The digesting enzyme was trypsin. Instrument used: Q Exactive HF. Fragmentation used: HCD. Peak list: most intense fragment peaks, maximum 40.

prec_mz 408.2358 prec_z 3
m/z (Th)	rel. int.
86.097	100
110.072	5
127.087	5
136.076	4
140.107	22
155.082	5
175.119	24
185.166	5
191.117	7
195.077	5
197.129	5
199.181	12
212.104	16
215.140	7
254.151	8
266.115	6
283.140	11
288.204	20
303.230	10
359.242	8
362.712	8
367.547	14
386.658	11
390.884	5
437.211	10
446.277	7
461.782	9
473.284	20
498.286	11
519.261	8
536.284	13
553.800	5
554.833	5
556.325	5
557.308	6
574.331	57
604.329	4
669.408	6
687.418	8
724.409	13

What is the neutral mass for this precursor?
Applying (m/z − 1.00728) × 3 yields 1221.686 Da.

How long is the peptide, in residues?
Peptide length = 11 residues.

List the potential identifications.
1. NPAPGVLTNK(+56.03)R: 0.90

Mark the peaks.
imm(L/I) = 86.097, y4 = 574.331, y1 = 175.119, y3 = 473.284, b2 = 212.104, b6 = 536.284, b3 = 283.140, b5 = 437.211, y8-H2O^2 = 461.782, y2 = 359.242, int PGV = 254.151, y5 = 687.418, b6-NH3 = 519.261, int LT = 215.140, y4-NH3 = 557.308, y5-H2O = 669.408, b3-NH3 = 266.115, int PG-CO = 127.087, int LT-H2O = 197.129, b2-NH3 = 195.077, y10^2 = 554.833, y4-H2O = 556.325, int PG = 155.082

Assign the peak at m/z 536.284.
m/z 536.284, ion b6, the first 6 residues (NPAPGV), charge 1+.